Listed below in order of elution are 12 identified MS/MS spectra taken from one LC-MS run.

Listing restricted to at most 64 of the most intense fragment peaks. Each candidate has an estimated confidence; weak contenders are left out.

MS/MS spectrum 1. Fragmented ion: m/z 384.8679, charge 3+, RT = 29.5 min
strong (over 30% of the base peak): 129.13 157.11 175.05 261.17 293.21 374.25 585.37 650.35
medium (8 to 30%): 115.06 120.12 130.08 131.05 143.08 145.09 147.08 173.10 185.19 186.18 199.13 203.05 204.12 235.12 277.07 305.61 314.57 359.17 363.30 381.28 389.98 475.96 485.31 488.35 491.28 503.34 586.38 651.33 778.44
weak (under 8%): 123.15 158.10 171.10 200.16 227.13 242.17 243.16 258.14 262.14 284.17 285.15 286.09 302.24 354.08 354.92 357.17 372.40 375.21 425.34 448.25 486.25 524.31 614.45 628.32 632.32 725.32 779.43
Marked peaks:
m/z 147.08: y1 +K
m/z 204.12: y2 +G
m/z 261.17: y3 +G
m/z 374.25: y4 +I
m/z 778.44: y7 +KFE
m/z 389.98: y7 2+
m/z 425.34: y8 2+ +A
m/z 475.96: y9 2+ +T
m/z 203.05: b2 +SD
m/z 129.13: y1-H2O
m/z 524.31: y10-H2O 2+
m/z 286.09: b3-H2O
m/z 175.05: a2
m/z 485.31: y5-H2O or b5-H2O
m/z 503.34: y5 or b5
m/z 650.35: y6 or b6
m/z 120.12: immonium F
Leading candidate: SDTAKFEIGGK - very strong, 99%

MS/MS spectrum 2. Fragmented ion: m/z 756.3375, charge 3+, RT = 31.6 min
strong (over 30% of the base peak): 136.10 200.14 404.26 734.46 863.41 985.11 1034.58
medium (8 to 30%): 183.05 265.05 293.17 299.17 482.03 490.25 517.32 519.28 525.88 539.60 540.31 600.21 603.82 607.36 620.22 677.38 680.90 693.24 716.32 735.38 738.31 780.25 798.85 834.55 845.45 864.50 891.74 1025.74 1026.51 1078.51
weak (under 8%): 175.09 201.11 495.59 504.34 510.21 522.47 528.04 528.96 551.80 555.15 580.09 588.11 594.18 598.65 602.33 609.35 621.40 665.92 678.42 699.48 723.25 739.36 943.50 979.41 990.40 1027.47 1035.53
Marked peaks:
m/z 175.09: y1 +R
m/z 404.26: y4 +TAG
m/z 519.28: y5 +D
m/z 620.22: y6 +T
m/z 677.38: y7 +G
m/z 734.46: y8 +G
m/z 863.41: y9 +E
m/z 1026.51: y10 +Y
m/z 798.85: y15 2+
m/z 834.55: y16 2+ +A
m/z 891.74: y17 2+ +D
m/z 985.11: y19 2+ +GE
m/z 1034.58: y20 2+ +V
m/z 200.14: b2 +AQ
m/z 299.17: b3 +V
m/z 600.21: b6 +GED
m/z 979.41: b10
m/z 490.25: b10 2+
m/z 1078.51: b11 +V
m/z 539.60: b11 2+
m/z 602.33: y6-H2O
m/z 716.32: y8-H2O
m/z 845.45: y9-H2O
m/z 183.05: b2-NH3
m/z 136.10: immonium Y
m/z 678.42: y7 13C
m/z 735.38: y8 13C
m/z 864.50: y9 13C
m/z 1027.47: y10 13C
Leading candidate: AQVGEDAHGNVYYEGGTDTAGR - very strong, 99%

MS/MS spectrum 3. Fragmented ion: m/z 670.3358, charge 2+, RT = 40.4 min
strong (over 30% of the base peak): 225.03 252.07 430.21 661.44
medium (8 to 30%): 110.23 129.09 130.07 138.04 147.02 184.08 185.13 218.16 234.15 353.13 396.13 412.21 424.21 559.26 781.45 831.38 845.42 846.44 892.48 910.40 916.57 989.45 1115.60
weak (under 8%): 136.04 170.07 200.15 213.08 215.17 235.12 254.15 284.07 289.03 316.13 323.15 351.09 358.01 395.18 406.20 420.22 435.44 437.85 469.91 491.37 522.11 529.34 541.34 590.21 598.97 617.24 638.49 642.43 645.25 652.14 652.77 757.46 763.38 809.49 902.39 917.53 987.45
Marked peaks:
m/z 147.02: y1 +K
m/z 218.16: y2 +A
m/z 430.21: y4 +PD
m/z 559.26: y5 +E
m/z 916.57: y8 +PFL
m/z 987.45: y9 +A
m/z 1115.60: y11 +GA
m/z 225.03: b2 +HS
m/z 353.13: b4 +GA
m/z 424.21: b5 +A
m/z 781.45: b8 +PFL
m/z 910.40: b9 +E
m/z 129.09: y1-H2O
m/z 200.15: y2-H2O
m/z 316.13: y3-NH3
m/z 412.21: y4-H2O
m/z 541.34: y5-H2O
m/z 406.20: b5-H2O
m/z 252.07: b6-H2O 2+
m/z 763.38: b8-H2O
m/z 892.48: b9-H2O
m/z 989.45: b10-H2O
m/z 254.15: a3
m/z 396.13: a5
m/z 661.44: parent-H2O 2+
m/z 917.53: y8 13C
Leading candidate: HSGAAPFLEPDAK - very strong, 99%

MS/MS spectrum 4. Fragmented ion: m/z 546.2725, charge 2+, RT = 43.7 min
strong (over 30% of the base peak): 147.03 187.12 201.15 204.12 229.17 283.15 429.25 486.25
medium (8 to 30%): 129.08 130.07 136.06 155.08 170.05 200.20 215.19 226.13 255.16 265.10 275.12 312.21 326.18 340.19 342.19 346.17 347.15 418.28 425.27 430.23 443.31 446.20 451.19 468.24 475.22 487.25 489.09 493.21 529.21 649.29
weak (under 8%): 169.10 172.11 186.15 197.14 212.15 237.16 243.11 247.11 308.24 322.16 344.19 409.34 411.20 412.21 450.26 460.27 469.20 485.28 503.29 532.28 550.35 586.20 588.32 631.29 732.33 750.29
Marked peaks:
m/z 147.03: y1 +Q
m/z 204.12: y2 +G
m/z 275.12: y3 +A
m/z 429.25: y5 +PG
m/z 486.25: y6 +G
m/z 649.29: y7 +Y
m/z 750.29: y8 +T
m/z 229.17: b2 +VE
m/z 342.19: b3 +I
m/z 443.31: b4 +T
m/z 129.08: y1-H2O
m/z 130.07: y1-NH3
m/z 186.15: y2-H2O
m/z 187.12: y2-NH3
m/z 411.20: y5-H2O
m/z 631.29: y7-H2O
m/z 212.15: b2-NH3
m/z 425.27: b4-H2O
m/z 588.32: b5-H2O
m/z 201.15: a2
m/z 136.06: immonium Y
m/z 430.23: y5 13C
m/z 487.25: y6 13C
Leading candidate: VEITYGPGAGQ - very strong, 99%

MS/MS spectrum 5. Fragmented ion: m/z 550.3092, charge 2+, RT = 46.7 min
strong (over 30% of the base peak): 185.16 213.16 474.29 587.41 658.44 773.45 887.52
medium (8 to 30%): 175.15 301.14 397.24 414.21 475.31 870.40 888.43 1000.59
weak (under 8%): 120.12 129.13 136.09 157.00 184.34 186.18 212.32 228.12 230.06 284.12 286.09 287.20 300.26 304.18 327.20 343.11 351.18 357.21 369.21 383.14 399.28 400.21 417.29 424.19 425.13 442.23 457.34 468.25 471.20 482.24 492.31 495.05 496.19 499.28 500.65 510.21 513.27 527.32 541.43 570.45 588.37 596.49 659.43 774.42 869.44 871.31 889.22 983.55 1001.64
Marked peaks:
m/z 175.15: y1 +R
m/z 304.18: y2 +E
m/z 417.29: y3 +I
m/z 474.29: y4 +G
m/z 587.41: y5 +I
m/z 658.44: y6 +A
m/z 773.45: y7 +D
m/z 887.52: y8 +N
m/z 1000.59: y9 +L
m/z 213.16: b2 +VL
m/z 327.20: b3 +N
m/z 442.23: b4 +D
m/z 513.27: b5 +A
m/z 287.20: y2-NH3
m/z 399.28: y3-H2O
m/z 400.21: y3-NH3
m/z 457.34: y4-NH3
m/z 570.45: y5-NH3
m/z 869.44: y8-H2O
m/z 870.40: y8-NH3
m/z 983.55: y9-NH3
m/z 424.19: b4-H2O
m/z 496.19: b5-NH3
m/z 185.16: a2
m/z 414.21: a4
m/z 475.31: y4 13C
m/z 588.37: y5 13C
m/z 659.43: y6 13C
m/z 774.42: y7 13C
m/z 871.31: y8-NH3 13C
m/z 888.43: y8 13C
m/z 1001.64: y9 13C
Leading candidate: VLNDAIGIER - very strong, 99%

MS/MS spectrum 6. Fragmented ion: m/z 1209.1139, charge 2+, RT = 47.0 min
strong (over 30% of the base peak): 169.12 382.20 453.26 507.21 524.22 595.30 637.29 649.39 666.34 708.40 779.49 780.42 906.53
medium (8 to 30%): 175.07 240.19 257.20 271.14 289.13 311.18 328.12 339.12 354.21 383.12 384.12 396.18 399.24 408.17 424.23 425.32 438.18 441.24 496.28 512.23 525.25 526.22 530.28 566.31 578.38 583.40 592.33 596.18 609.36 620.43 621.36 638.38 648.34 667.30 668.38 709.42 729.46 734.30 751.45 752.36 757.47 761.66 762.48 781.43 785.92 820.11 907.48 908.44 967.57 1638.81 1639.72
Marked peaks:
m/z 175.07: y1 +R
m/z 289.13: y2 +N
m/z 530.28: y4 +QI
m/z 729.46: y6 +AQ
m/z 1638.81: y16
m/z 820.11: y16 2+
m/z 240.19: b3 +AAP
m/z 339.12: b4 +V
m/z 396.18: b5 +G
m/z 524.22: b6 +Q
m/z 595.30: b7 +A
m/z 666.34: b8 +A
m/z 779.49: b9 +I
m/z 271.14: y2-H2O
m/z 512.23: y4-H2O
m/z 507.21: b6-NH3
m/z 578.38: b7-NH3
m/z 648.34: b8-H2O
m/z 649.39: b8-NH3
m/z 311.18: a4
m/z 496.28: a6
m/z 751.45: a9
m/z 762.48: b9-NH3 or y15-H2O 2+
m/z 525.25: b6 13C
m/z 596.18: b7 13C
m/z 667.30: b8 13C
m/z 780.42: b9 13C
m/z 1639.72: y16 13C
Leading candidate: AAPVGQAAIPAAGGEPQSDAQQINR - strong, 90%

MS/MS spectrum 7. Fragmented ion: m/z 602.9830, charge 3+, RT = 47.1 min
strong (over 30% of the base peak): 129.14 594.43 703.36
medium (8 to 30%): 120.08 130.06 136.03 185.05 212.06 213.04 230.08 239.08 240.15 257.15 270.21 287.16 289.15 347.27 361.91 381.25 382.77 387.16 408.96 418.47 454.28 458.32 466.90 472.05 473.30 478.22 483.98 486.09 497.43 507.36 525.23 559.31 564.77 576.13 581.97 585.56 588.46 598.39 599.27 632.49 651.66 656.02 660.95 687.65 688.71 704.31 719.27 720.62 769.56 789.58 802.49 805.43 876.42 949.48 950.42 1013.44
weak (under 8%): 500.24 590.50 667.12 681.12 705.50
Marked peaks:
m/z 347.27: y3 +TVK
m/z 805.43: y7
m/z 876.42: y8 +A
m/z 1013.44: y9 +H
m/z 507.36: y9 2+
m/z 599.27: y11 2+ +AI
m/z 656.02: y12 2+ +L
m/z 769.56: y14 2+ +QV
m/z 270.21: b3 +DPG
m/z 497.43: b5 +QV
m/z 681.12: b7 +LA
m/z 667.12: b13 2+
m/z 129.14: y1-H2O
m/z 590.50: y11-H2O 2+
m/z 185.05: a2
m/z 559.31: b11 2+ or y5-NH3
Leading candidate: DPGQVLAIHADNTQTVK - very strong, 99%

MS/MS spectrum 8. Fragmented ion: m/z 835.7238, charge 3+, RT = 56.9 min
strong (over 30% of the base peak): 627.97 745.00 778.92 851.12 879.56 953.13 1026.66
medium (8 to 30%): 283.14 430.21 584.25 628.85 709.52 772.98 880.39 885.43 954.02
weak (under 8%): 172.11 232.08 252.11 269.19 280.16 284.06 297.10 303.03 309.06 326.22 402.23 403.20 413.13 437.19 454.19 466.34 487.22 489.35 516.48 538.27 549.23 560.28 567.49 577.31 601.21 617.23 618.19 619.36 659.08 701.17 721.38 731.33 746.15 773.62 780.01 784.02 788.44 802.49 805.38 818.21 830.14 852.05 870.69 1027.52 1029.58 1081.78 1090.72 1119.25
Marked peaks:
m/z 232.08: y2 +GR
m/z 489.35: y5 +GAE
m/z 627.97: y12 2+
m/z 709.52: y13 2+ +Y
m/z 745.00: y14 2+ +A
m/z 851.12: y16 2+ +PD
m/z 879.56: y17 2+ +G
m/z 953.13: y18 2+ +F
m/z 1026.66: y19 2+ +F
m/z 1090.72: y20 2+ +Q
m/z 1119.25: y21 2+ +G
m/z 778.92: y22 3+ +P
m/z 172.11: b2 +GN
m/z 269.19: b3 +P
m/z 326.22: b4 +G
m/z 454.19: b5 +Q
m/z 805.38: b8 +FFG
m/z 772.98: y22-H2O 3+
m/z 252.11: b3-NH3
m/z 437.19: b5-NH3
m/z 584.25: b6-NH3
m/z 731.33: b7-NH3
m/z 788.44: b8-NH3
m/z 885.43: b9-NH3 or y8-NH3
Leading candidate: GNPGQFFGPDAYPPSAQREGAEGR - very strong, 99%

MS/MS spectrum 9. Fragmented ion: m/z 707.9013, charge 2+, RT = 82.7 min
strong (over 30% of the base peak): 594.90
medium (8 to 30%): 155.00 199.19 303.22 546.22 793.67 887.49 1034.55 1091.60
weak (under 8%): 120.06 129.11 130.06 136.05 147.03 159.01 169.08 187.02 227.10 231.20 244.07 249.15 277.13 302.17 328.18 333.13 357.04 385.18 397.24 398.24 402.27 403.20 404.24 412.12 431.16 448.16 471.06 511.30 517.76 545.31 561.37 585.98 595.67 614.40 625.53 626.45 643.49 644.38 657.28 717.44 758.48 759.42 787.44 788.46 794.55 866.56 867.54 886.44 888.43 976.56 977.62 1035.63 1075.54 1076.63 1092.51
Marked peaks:
m/z 147.03: y1 +K
m/z 303.22: y3 +GV
m/z 402.27: y4 +V
m/z 643.49: y6 +QL
m/z 758.48: y7 +D
m/z 887.49: y8 +E
m/z 1034.55: y9 +F
m/z 517.76: y9 2+
m/z 1091.60: y10 +G
m/z 546.22: y10 2+
m/z 594.90: y11 2+ +P
m/z 227.10: b2 +LI
m/z 657.28: b6
m/z 129.11: y1-H2O
m/z 626.45: y6-NH3
m/z 199.19: a2
m/z 120.06: immonium F
m/z 644.38: y6 13C
m/z 759.42: y7 13C
m/z 888.43: y8 13C
m/z 1035.63: y9 13C
m/z 1092.51: y10 13C
Leading candidate: LIPGFEDQLVGVK - very strong, 99%

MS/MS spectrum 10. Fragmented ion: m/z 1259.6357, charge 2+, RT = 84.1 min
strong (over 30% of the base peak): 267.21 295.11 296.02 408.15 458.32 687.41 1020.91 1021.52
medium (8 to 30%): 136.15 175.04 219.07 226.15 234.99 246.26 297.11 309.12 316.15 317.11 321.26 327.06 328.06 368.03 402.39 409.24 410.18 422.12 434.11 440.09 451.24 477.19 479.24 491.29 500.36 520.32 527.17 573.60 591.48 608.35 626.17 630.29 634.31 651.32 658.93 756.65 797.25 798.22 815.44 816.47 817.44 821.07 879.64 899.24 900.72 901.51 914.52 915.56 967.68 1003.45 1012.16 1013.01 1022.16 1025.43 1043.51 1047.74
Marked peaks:
m/z 175.04: y1 +R
m/z 246.26: y2 +A
m/z 458.32: y4 +VL
m/z 630.29: y6 +GD
m/z 687.41: y7 +G
m/z 815.44: y8 +Q
m/z 914.52: y9 +V
m/z 1020.91: y21 2+
m/z 295.11: b2 +YM
m/z 408.15: b3 +L
m/z 479.24: b4 +A
m/z 267.21: a2
m/z 451.24: a4
m/z 915.56: y9 13C
Leading candidate: YMLAPGATLSVEDGAQVQGGDVLAR - strong, 90%

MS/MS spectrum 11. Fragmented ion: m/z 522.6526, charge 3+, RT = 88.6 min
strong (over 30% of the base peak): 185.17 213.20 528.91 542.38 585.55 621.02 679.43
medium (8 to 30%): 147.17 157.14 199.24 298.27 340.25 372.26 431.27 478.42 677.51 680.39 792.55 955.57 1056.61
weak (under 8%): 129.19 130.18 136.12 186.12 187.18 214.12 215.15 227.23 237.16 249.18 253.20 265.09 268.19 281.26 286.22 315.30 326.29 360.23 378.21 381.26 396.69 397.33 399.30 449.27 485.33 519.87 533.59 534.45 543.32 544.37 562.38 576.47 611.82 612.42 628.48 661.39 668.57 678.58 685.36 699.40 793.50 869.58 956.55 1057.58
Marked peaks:
m/z 147.17: y1 +K
m/z 315.30: y3 +PA
m/z 372.26: y4 +G
m/z 485.33: y5 +I
m/z 542.38: y6 +G
m/z 679.43: y7 +H
m/z 340.25: y7 2+
m/z 792.55: y8 +I
m/z 396.69: y8 2+
m/z 955.57: y9 +Y
m/z 478.42: y9 2+
m/z 1056.61: y10 +T
m/z 528.91: y10 2+
m/z 585.55: y11 2+ +L
m/z 621.02: y12 2+ +A
m/z 677.51: y13 2+ +I
m/z 213.20: b2 +VL
m/z 326.29: b3 +I
m/z 397.33: b4 +A
m/z 199.24: b4 2+
m/z 869.58: b8-H2O
m/z 185.17: a2
m/z 298.27: a3
m/z 136.12: immonium Y
m/z 543.32: y6 13C
m/z 680.39: y7 13C
m/z 793.50: y8 13C
m/z 956.55: y9 13C
m/z 1057.58: y10 13C
Leading candidate: VLIALTYIHGIGPAK - very strong, 99%

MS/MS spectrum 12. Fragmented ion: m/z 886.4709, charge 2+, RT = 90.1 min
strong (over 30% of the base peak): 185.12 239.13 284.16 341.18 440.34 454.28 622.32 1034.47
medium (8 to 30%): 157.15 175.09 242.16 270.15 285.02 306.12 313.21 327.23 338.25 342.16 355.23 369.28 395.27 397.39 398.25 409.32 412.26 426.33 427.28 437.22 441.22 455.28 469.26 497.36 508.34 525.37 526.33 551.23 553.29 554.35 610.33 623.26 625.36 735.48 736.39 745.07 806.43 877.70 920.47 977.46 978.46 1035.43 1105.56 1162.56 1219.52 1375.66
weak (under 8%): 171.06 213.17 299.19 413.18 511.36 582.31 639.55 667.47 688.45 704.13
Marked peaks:
m/z 175.09: y1 +R
m/z 306.12: y2 +M
m/z 437.22: y3 +M
m/z 551.23: y4 +N
m/z 622.32: y5 +A
m/z 735.48: y6 +I
m/z 806.43: y7 +A
m/z 920.47: y8 +N
m/z 977.46: y9 +G
m/z 1034.47: y10 +G
m/z 1105.56: y11 +A
m/z 1162.56: y12 +G
m/z 1219.52: y13 +G
m/z 1375.66: y15 +GV
m/z 688.45: y15 2+
m/z 745.07: y16 2+ +I
m/z 185.12: b2 +IA
m/z 284.16: b3 +V
m/z 397.39: b4 +I
m/z 454.28: b5 +G
m/z 667.47: b8 +VGG
m/z 369.28: a4
m/z 426.33: a5
m/z 525.37: a6
m/z 639.55: a8
m/z 157.15: a2 or y1-H2O
m/z 553.29: b6 or y11 2+
m/z 610.33: b7 or y13 2+
m/z 877.70: parent-H2O 2+
m/z 455.28: b5 13C
m/z 623.26: y5 13C
m/z 736.39: y6 13C
m/z 978.46: y9 13C
m/z 1035.43: y10 13C
Leading candidate: IAVIGVGGAGGNAIANMMR - very strong, 99%

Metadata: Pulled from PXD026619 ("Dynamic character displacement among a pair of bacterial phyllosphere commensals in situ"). Organisms in this study: Rhizobium sp. Leaf68 and Sphingomonas sp. Leaf257. Protease: trypsin. Acquisition: HCD on Orbitrap Fusion. The fragment scans are low resolution (about ±0.5 m/z).